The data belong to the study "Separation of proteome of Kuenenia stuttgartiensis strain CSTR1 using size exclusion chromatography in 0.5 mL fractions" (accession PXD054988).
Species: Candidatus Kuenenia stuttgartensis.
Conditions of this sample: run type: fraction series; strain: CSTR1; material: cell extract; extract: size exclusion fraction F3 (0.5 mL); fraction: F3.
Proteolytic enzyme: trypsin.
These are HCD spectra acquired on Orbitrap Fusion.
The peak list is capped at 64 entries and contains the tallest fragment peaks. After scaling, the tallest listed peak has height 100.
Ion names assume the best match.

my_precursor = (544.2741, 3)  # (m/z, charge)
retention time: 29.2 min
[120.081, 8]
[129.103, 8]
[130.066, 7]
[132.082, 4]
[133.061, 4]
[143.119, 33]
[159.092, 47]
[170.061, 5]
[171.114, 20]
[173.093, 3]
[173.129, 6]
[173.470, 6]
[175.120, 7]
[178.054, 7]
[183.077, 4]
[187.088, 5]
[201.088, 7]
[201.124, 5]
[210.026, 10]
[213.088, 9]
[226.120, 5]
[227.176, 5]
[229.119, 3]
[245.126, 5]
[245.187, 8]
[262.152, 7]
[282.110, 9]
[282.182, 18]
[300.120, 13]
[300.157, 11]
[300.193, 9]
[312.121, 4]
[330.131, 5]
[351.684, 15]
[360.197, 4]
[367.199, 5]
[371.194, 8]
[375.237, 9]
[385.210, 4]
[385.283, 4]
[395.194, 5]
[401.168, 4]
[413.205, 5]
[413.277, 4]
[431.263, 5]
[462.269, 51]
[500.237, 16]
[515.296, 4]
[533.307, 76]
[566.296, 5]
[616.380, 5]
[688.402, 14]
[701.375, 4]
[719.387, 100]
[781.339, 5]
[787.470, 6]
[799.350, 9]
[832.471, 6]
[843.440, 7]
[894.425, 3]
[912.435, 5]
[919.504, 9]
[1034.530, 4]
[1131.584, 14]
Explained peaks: 143.119 [a2], 159.092 [imm(W)], 171.114 [b2], 173.093 [internal-EA-CO], 173.129 [internal-SI-CO], 175.120 [y1], 183.077 [internal-EA-H2O], 201.088 [internal-EA], 201.124 [internal-SI], 213.088 [internal-PD], 229.119 [internal-VE], 245.126 [y2-NH3], 262.152 [y2], 282.110 [internal-PDS-H2O], 300.120 [internal-PDS], 300.157 [b3], 312.121 [internal-EAE-H2O], 330.131 [internal-EAE], 351.684 [y6-NH3++], 360.197 [y6++], 371.194 [b4], 375.237 [y3], 413.205 [internal-PDSI], 462.269 [y4], 500.237 [b5], 515.296 [y5-H2O], 533.307 [y5], 566.296 [y10++], 701.375 [y6-H2O], 719.387 [y6], 781.339 [b8-H2O], 799.350 [b8], 832.471 [y7], 894.425 [b9-H2O], 912.435 [b9], 919.504 [y8], 1034.530 [y9], 1131.584 [y10]
Best candidate: AVEAEPDSIWASLSR
Assignment confidence: 0.99
Modifications: none
Elemental formula: C71H111N19O25
Monoisotopic mass: 1629.7999 Da
Share of listed intensity explained: 77%
Bond coverage: 13 of 14
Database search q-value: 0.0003
Order taken from the database: A1-V2